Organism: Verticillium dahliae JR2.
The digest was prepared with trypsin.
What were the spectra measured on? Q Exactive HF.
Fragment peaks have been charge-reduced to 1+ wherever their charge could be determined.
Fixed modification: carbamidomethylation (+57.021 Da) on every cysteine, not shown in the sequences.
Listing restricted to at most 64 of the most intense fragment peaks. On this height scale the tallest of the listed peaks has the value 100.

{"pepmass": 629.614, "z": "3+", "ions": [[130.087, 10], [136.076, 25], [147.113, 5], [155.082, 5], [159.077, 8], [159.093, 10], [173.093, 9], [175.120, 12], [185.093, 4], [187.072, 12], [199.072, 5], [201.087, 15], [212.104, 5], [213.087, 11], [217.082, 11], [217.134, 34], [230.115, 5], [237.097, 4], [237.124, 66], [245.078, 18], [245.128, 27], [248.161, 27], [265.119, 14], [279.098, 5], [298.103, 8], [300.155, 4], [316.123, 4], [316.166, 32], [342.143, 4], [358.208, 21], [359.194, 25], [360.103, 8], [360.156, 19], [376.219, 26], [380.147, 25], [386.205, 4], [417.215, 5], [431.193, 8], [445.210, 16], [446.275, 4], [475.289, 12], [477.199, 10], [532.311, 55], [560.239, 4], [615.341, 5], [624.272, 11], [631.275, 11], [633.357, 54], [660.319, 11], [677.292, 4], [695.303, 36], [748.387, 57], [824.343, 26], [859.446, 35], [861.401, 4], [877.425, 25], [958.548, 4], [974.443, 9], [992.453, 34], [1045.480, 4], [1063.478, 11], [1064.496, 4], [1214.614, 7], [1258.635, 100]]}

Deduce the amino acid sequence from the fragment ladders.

Neutral mass 1885.820 Da (precursor m/z 629.614, 3+).

y ions, from the C-terminus, starting at water plus a proton (19.018):
y1 147.113: +128.095 = K
y2 248.161: +101.048 = T
y3 376.219: +128.058 = Q
y4 475.289: +99.070 = V
y5 532.311: +57.022 = G
y6 633.357: +101.046 = T
y7 748.387: +115.030 = D
y8 877.425: +129.038 = E
y9 992.453: +115.028 = D
Intact peptide (MH+) less the final y ion: 894.37 = a stretch of undetermined residues

Reading from the N-terminal end, the b series starts at a proton (1.007):
b2 265.119: +264.112 = a mass that would fit T + Y
b3 380.147: +115.028 = D
b4 477.199: +97.052 = P
b5 624.272: +147.073 = F
b6 695.303: +71.031 = A
b7 824.343: +129.040 = E

b 824.343 plus y 992.453 differs from the neutral mass plus two protons by 71.04 = A

Putting the steps together: {264.112}DPFAEADEDTGVQTK. This is not a full sequence.

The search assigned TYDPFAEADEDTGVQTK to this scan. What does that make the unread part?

The gap of 264.112 is TY, calculated 264.111.
The whole peptide comes to 1885.822 Da, against 1885.820 measured.

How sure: confident, 99%
Labelled peaks: 130.087 y1-NH3, 136.076 Imm-Y, 147.113 y1, 159.077 int TG, 173.093 int AE-CO, 185.093 int DP-CO, 187.072 int AD, 199.072 int DT-H2O, 201.087 int AE, 212.104 int QT-H2O, 213.087 int DP, 217.082 int DT, 217.134 int PF-CO, 230.115 int QT, 237.124 a2, 245.078 int DE, 245.128 int PF, 248.161 y2, 265.119 b2, 279.098 int YD, 316.166 int PFA, 358.208 y3-H2O, 359.194 y3-NH3, 360.103 int DED, 360.156 int DPF, 376.219 y3, 380.147 b3, 386.205 int TGVQ, 431.193 int DPFA, 445.210 int PFAE, 475.289 y4, 477.199 b4, 532.311 y5, 615.341 y6-H2O, 624.272 b5, 631.275 int PFAEAD, 633.357 y6, 677.292 b6-H2O, 695.303 b6, 748.387 y7, 824.343 b7, 877.425 y8, 974.443 y9-H2O, 992.453 y9, 1045.480 y10-H2O